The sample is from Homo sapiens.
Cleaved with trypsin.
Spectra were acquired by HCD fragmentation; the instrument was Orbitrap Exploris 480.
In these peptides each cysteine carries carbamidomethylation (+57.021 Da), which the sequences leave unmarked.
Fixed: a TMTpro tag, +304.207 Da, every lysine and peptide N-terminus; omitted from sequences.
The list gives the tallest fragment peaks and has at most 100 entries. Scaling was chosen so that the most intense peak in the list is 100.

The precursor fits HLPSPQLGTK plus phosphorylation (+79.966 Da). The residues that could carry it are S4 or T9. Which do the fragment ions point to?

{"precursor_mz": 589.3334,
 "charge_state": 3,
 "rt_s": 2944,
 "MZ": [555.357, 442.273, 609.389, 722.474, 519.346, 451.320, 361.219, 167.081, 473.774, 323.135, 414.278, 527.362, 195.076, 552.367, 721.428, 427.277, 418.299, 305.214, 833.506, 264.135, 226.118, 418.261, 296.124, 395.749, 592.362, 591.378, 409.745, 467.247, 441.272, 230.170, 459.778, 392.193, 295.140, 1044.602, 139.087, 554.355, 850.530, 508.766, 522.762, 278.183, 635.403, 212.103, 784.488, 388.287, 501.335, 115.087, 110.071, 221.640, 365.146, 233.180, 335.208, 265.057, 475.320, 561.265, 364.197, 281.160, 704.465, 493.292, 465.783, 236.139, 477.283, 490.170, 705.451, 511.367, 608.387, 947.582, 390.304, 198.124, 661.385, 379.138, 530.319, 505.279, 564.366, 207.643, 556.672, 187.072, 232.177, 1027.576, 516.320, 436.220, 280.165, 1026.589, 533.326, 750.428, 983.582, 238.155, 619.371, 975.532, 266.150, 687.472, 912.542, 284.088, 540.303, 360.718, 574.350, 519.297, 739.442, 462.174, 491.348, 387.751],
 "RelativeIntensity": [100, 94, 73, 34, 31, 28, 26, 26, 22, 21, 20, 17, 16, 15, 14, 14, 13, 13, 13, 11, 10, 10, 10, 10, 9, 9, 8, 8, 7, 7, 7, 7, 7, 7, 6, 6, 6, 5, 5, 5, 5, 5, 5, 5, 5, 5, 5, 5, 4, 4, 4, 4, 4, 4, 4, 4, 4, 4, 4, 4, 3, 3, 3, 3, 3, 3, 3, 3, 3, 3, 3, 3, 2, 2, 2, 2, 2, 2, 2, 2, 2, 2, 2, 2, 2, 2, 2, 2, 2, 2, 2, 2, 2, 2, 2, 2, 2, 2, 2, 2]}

The modified residue is S4: HLPS(ph)PQLGTK. Checked against y2 at 552.367, y3 at 609.389 and y4 at 722.474: S4 fits, no fit for T9.

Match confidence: secure, 99%
Matched peaks: 555.357 = b2 | 442.273 = b1 | 609.389 = y3 | 722.474 = y4 | 451.320 = y1 | 361.219 = b4-H3PO4 2+ | 473.774 = b6-H3PO4 2+ | 414.278 = a1 | 527.362 = a2 | 552.367 = y2 | 721.428 = b4-H3PO4 | 305.214 = intact tag | 833.506 = y5-NH3 | 226.118 = PQ internal | 592.362 = y3-NH3 | 591.378 = y3-H2O | 409.745 = b5-H3PO4 2+ | 850.530 = y5 | 522.762 = b6 2+ | 278.183 = b2 2+ | 110.071 = imm(H) | 221.640 = b1 2+ | 265.057 = PS(ph) internal | 704.465 = y4-H2O | 465.783 = y6-NH3 2+ | 490.170 = PS(ph)PQ internal | 705.451 = y4-NH3 | 947.582 = y6 | 198.124 = PQ-CO internal | 530.319 = b7-H3PO4 2+ | 556.672 = prec-H3PO4 3+